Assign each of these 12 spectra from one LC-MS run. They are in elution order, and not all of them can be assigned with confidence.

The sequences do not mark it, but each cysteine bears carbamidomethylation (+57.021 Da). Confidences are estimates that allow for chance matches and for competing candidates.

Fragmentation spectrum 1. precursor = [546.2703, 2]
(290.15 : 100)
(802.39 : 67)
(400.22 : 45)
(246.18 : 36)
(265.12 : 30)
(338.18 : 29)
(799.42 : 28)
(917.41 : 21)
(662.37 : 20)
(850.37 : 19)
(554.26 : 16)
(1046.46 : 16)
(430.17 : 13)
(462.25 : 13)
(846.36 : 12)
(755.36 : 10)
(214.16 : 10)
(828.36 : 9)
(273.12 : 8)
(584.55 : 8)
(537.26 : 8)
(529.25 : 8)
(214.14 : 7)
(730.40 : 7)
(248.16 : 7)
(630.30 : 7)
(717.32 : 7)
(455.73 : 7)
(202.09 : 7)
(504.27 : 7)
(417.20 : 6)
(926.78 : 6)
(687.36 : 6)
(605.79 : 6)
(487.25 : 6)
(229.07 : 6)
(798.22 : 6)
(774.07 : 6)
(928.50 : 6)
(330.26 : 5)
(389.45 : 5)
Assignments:
246.18: y2
265.12: a2
400.22: y6++
430.17: b3
455.73: y7-H2O++
462.25: y4
537.26: prec-H2O++
554.26: int(EHK[Lactyl]S)
630.30: b4
662.37: y5
717.32: b5
799.42: y6
828.36: b6-H2O
846.36: b6
ID: YEHK[Lactyl]SEVK
Chance of being right: 0.75

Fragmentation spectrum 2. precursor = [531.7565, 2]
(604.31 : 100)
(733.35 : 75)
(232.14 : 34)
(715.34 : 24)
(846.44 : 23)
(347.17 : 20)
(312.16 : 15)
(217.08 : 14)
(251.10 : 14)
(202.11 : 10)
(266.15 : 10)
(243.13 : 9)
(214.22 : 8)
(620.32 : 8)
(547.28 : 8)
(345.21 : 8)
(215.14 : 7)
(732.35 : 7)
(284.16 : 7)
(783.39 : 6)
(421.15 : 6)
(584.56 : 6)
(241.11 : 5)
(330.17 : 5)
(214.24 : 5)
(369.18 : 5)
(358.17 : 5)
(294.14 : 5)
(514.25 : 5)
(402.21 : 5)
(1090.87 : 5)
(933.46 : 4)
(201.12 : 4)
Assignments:
201.12: int(SI)
215.14: int(IE-CO)
217.08: b2
232.14: y2
243.13: int(IE)
294.14: y5-NH3++
312.16: b3-H2O
330.17: b3
347.17: y3
358.17: y6-H2O++
547.28: y4
604.31: y5
715.34: y6-H2O
733.35: y6
846.44: y7
933.46: y8
ID: ESIEGK[Lactyl]DGR
Chance of being right: 0.90

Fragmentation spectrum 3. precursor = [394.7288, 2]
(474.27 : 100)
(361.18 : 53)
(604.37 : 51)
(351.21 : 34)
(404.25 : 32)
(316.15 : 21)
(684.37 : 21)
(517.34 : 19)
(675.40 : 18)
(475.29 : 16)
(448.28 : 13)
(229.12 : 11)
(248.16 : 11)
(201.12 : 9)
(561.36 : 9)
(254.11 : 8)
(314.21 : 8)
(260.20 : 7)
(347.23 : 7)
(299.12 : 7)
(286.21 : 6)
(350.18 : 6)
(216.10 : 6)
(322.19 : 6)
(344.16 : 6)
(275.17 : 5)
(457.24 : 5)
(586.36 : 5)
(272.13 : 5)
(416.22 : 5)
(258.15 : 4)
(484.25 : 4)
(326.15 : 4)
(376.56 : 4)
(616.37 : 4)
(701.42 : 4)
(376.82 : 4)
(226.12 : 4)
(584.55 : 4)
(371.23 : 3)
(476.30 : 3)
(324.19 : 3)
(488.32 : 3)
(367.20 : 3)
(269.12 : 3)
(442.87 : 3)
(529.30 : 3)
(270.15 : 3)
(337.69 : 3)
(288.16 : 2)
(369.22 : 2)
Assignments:
254.11: b3-H2O
258.15: int(SLG)
272.13: b3
347.23: y2
351.21: y6++
367.20: b4-H2O
371.23: int(LGK[Lactyl])
404.25: y3
517.34: y4
586.36: y5-H2O
604.37: y5
701.42: y6
ID: SPSLGK[Lactyl]K
Chance of being right: 0.60
Runners-up: SPSLGKK[Lactyl] [0.15]
The peaks do not settle the modification site.

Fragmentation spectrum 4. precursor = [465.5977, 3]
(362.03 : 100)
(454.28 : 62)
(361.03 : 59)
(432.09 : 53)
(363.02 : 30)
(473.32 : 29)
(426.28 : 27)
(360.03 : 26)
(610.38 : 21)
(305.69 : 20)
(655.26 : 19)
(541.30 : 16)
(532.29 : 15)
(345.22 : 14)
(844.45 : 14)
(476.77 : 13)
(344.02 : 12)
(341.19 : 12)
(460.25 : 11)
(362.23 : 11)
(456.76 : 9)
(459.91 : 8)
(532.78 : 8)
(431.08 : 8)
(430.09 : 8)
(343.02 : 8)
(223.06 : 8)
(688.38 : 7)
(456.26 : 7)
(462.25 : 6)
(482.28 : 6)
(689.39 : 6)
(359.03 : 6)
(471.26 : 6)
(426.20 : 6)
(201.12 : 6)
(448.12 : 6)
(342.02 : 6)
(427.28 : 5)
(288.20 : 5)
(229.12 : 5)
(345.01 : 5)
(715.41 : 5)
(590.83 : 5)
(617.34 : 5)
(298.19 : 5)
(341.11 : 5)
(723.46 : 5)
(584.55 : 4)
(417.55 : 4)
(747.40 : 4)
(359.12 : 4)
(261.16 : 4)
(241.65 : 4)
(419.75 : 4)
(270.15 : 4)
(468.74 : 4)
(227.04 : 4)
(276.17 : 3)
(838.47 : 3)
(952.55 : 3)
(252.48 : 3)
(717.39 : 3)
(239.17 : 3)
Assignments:
261.16: y2
276.17: b5++
341.19: b3
426.28: a4
454.28: b4
459.91: prec-NH3+++
460.25: y4
462.25: y8-H2O++
471.26: y8++
532.29: b9++
717.39: b7-H2O
747.40: y6
844.45: y7
ID: RPSLPPSK[Lactyl]QANK
Chance of being right: 0.90

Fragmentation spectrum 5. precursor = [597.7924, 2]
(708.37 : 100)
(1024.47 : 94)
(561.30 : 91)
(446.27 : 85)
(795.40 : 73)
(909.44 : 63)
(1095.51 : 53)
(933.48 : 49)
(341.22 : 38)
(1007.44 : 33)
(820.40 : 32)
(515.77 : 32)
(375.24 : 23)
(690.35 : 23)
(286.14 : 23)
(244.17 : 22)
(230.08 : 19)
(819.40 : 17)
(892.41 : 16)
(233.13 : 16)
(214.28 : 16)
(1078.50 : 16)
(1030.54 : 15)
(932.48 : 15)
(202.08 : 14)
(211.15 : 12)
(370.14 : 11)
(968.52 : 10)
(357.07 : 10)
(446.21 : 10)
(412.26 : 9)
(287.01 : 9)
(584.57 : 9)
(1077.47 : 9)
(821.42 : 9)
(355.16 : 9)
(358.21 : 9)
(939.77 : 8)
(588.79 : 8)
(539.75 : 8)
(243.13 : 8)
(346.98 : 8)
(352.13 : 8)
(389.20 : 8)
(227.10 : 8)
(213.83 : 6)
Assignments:
202.08: int(NS)
230.08: int(DN)
286.14: b3
358.21: y2-NH3
375.24: y2
389.20: y6-H2O++
446.27: y3
539.75: y9-NH3++
561.30: y4
588.79: prec-H2O++
708.37: y5
795.40: y6
892.41: y7-NH3
909.44: y7
1007.44: y8-NH3
1024.47: y8
1095.51: y9
ID: VADNSFDAK[Lactyl]R
Chance of being right: 0.75

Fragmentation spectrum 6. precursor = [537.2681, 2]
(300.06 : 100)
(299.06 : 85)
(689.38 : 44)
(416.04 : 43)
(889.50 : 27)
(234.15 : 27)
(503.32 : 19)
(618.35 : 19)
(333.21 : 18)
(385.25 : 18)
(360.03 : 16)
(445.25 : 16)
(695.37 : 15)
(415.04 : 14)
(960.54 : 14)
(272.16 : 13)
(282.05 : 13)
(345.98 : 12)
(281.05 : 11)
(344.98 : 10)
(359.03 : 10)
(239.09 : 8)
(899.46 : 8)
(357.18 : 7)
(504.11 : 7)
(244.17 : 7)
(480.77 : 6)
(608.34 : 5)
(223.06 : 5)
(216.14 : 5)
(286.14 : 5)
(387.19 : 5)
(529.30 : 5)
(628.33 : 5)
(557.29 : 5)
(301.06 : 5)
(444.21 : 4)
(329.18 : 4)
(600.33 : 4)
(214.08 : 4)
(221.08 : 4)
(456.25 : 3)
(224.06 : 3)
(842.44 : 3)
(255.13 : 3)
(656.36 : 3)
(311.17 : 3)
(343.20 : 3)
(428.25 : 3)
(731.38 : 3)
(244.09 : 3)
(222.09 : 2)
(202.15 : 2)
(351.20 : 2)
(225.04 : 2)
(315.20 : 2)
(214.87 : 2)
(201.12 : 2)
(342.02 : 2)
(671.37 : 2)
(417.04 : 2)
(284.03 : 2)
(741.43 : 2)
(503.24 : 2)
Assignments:
214.08: b3-H2O
351.20: y3
608.34: y5
695.37: y6
842.44: y7
899.46: y8
ID: SSGFSGK[Lactyl]GFK
Chance of being right: 0.35

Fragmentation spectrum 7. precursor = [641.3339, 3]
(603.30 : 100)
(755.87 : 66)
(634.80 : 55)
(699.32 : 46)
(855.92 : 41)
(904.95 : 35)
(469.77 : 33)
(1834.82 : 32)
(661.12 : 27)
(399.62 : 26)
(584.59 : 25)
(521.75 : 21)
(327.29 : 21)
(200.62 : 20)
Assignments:
521.75: y8++
603.30: y14+++
634.80: y10++
699.32: y11++
755.87: y12++
855.92: y13++
ID: IPK[Lactyl]LEPEEQNRPNER at M+1
Chance of being right: 0.40

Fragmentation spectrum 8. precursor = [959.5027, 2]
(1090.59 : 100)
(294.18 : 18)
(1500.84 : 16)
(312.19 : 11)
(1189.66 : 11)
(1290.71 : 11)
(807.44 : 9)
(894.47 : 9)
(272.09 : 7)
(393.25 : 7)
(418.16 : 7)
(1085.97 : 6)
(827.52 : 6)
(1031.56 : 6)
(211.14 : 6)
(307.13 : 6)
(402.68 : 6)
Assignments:
211.14: int(PL)
272.09: b3-H2O
294.18: int(PLT-H2O)
312.19: int(PLT)
418.16: b4
807.44: y6
894.47: y7
1090.59: y9
1189.66: y10
1290.71: y11
1500.84: y13
ID: SSDQPLTVPVSPK[Lactyl]FSTR
Chance of being right: 0.35

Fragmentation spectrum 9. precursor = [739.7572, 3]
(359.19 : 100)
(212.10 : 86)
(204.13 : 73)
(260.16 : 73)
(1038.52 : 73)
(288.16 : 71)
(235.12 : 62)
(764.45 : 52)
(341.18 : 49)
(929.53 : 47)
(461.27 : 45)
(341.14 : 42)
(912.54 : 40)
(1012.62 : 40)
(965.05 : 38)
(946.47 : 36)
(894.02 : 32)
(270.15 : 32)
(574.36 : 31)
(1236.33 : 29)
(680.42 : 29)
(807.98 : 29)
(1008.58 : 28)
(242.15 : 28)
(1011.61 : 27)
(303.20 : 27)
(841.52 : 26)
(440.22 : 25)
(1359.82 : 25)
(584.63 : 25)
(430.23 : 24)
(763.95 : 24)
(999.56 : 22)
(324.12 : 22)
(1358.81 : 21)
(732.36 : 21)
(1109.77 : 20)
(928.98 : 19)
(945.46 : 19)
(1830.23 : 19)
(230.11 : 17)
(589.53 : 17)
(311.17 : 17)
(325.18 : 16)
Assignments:
204.13: y2
212.10: int(SAA-H2O)
230.11: int(SAA)
235.12: int(PH)
260.16: a2
270.15: b2-H2O
288.16: b2
303.20: y3
341.18: b3-H2O
359.19: b3
430.23: b4
461.27: y5
574.36: y6
763.95: y16++
764.45: y16++ isotope
841.52: y9
912.54: y10
999.56: y22-NH3++
1011.61: y11
1358.81: y14
1359.82: y14 isotope
ID: K[Lactyl]SAAATSPAPHLVAGPLLGTVGK at M+2
Chance of being right: 0.90

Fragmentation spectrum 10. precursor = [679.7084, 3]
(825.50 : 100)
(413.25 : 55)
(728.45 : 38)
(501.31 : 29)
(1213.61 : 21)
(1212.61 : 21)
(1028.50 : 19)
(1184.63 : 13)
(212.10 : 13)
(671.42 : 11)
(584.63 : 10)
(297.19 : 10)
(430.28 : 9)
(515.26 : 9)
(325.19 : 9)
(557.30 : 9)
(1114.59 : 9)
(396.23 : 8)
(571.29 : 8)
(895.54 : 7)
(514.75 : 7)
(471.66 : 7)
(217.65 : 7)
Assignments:
212.10: int(PGG)
325.19: int(PGGL)
396.23: int(PGGLA)
413.25: y9++
430.28: y4
501.31: y5
514.75: b9++
571.29: b10++
671.42: y7
728.45: y8
825.50: y9
1028.50: b9
1184.63: a11
1212.61: b11
1213.61: b11 isotope
ID: DSDK[Lactyl]RPSLGLAPGGLAVVGR
Chance of being right: 0.35

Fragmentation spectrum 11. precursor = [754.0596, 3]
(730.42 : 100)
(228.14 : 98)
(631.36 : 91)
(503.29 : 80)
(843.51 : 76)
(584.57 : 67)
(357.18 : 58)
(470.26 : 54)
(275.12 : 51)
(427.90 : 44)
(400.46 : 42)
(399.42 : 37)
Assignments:
228.14: b2
357.18: b3
470.26: b4
503.29: y4
631.36: y5
730.42: y6
843.51: y7
ID: INELPTEETEIM[Oxidation]IVQAK[Lactyl]GR at M+1
Chance of being right: 0.40

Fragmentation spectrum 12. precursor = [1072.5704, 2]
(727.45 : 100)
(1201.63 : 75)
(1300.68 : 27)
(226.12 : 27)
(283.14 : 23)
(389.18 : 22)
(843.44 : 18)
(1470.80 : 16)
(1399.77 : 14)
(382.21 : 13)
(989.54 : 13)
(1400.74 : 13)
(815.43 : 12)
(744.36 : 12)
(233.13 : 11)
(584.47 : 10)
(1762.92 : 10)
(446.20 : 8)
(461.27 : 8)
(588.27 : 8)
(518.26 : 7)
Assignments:
226.12: int(PQ)
283.14: int(GPQ)
382.21: b4
389.18: int(PQY)
446.20: int(GPQY)
727.45: y6
744.36: b7
843.44: b8
989.54: y8
1201.63: y10
1300.68: y11
1399.77: y12
1470.80: y13
ID: VGPQYQAVVPDFDPAK[Lactyl]LAR at M+1
Chance of being right: 0.40

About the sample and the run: Organism of origin: Homo sapiens. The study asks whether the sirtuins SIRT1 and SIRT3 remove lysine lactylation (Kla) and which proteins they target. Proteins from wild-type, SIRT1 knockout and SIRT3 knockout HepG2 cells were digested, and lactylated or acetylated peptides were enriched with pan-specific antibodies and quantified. HepG2 cell lysates were digested in solution with trypsin. Peptides were enriched with pan anti-Kla or pan anti-Kac antibody beads in NETN buffer, eluted with 0.1% TFA, and analysed label-free on a Q Exactive HF. The sample: strain: HepG2; material: cells; health: hepatoblastoma; genotype: SIRT1 knockout; extract: lysine lactylation peptide enrichment (pan anti-Kla). Digestion was done with trypsin. Tandem mass spectra were obtained on Q Exactive HF by means of HCD fragmentation.